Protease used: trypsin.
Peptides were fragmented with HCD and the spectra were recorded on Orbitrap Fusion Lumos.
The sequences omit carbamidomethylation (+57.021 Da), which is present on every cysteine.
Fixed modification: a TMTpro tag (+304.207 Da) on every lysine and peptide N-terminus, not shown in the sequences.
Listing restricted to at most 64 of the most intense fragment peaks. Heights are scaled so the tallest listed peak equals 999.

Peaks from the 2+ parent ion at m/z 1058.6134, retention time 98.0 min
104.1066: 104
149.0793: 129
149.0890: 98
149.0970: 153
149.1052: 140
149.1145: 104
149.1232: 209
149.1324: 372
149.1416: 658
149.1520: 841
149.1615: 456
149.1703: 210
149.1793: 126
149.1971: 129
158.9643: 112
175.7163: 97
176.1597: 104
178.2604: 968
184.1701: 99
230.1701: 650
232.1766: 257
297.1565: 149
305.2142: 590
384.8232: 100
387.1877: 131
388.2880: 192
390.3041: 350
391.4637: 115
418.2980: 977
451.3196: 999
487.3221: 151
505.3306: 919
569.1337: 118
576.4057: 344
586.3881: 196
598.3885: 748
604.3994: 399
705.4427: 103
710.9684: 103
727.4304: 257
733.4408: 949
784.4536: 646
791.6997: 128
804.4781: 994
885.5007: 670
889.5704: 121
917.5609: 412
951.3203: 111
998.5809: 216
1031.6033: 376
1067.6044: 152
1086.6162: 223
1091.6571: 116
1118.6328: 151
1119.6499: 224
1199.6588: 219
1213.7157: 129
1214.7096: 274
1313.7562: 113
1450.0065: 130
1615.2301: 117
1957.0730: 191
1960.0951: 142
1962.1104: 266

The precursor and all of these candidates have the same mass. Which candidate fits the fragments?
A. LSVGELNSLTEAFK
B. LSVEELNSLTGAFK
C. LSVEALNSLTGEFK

C, i.e. LSVEALNSLTGEFK. Looking at matched b and y ions, we get 5 for A, 6 for B and 15 for C.

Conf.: confident, 99%
Peak annotations: y_1 at 451.32 | b_5 at 804.48 | b_1 at 418.30 | b_4 at 733.44 | b_2 at 505.33 | y_2 at 598.39 | y_5 at 885.50 | y_4 at 784.45 | tag ion at 305.21 | b_6 at 917.56 | b_3 at 604.40 | b_7 at 1031.60 | a_1 at 390.30 | a_3 at 576.41 | y_3 at 727.43 | y_8 at 1199.66 | y_6 at 998.58 | b_3-H2O at 586.39 | y_7-H2O at 1067.60 | b_2-H2O at 487.32 | b_8 at 1118.63 | int(SVEA) at 387.19 | b_9-H2O at 1213.72 | a_6 at 889.57 | a_4 at 705.44